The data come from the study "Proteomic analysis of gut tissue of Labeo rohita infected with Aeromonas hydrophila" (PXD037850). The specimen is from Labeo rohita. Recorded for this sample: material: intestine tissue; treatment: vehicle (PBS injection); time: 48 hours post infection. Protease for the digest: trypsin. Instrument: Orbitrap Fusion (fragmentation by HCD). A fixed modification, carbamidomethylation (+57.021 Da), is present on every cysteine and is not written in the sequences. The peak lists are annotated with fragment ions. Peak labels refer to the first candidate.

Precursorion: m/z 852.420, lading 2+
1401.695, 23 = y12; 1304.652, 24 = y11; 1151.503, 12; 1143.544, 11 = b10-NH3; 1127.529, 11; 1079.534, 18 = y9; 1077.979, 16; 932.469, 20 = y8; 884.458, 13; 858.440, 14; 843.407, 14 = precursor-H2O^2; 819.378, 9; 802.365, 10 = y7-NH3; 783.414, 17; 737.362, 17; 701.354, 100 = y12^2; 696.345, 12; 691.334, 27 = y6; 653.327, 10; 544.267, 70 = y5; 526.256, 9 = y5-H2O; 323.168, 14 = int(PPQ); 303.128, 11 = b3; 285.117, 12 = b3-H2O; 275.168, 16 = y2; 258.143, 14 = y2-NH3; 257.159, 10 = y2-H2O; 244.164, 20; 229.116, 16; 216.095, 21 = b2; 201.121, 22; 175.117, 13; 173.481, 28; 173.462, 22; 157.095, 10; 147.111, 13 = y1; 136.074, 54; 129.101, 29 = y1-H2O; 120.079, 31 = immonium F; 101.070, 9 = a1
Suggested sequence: QSSPPQFLQFPGDQK (prob. 99%)
PTMs: none; Matched intensity: 62%; Neutral mass: 1702.825 Da